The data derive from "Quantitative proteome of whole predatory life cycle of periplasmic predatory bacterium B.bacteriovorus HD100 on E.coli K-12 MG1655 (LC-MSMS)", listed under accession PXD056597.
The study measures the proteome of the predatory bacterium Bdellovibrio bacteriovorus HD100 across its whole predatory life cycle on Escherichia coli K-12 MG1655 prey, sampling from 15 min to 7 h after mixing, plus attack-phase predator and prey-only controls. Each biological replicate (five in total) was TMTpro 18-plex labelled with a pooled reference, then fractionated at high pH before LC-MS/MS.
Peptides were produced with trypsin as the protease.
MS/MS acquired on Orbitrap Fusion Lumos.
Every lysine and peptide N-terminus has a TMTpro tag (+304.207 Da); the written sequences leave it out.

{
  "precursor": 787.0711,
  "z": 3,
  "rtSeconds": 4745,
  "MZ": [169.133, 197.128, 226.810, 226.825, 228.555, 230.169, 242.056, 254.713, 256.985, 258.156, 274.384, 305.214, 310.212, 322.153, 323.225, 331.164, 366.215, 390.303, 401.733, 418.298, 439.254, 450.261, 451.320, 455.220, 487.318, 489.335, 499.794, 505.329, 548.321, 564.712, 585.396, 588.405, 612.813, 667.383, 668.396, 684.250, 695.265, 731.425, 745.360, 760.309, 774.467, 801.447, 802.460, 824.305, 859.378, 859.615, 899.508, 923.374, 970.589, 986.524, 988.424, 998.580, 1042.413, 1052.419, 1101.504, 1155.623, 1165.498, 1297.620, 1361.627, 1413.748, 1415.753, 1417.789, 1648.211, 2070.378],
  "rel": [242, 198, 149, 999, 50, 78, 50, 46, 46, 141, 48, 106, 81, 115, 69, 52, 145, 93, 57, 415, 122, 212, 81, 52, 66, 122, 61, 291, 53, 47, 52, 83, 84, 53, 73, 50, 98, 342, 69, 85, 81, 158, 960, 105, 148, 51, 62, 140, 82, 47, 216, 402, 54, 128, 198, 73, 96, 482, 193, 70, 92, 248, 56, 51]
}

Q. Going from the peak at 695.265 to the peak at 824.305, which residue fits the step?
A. Peak-to-peak difference 129.040; matches glutamate (E), residue mass 129.043.

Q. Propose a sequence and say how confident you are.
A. {"ISPEAPVPVLEVEEEDM[Oxidation]R": "99%"}

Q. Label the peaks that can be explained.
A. [(802.460, "b_5"), (1297.620, "y_11-CH4SO"), (418.298, "b_1"), (998.580, "b_7"), (731.425, "b_4"), (505.329, "b_2"), (988.424, "y_8-CH4SO"), (1101.504, "y_9-CH4SO"), (1361.627, "y_11"), (859.378, "y_7-CH4SO"), (258.156, "y_2-CH4SO"), (923.374, "y_7"), (1052.419, "y_8"), (439.254, "internal-PVLE"), (322.153, "y_2"), (305.214, "whole tag"), (824.305, "y_6"), (695.265, "y_5"), (1165.498, "y_9"), (390.303, "a_1"), (760.309, "y_6-CH4SO"), (970.589, "a_7"), (774.467, "a_5"), (310.212, "internal-PVL"), (487.318, "b_2-H2O"), (899.508, "b_6")]

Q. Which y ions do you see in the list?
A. y2, y5, y6, y7, y8, y9 and y11.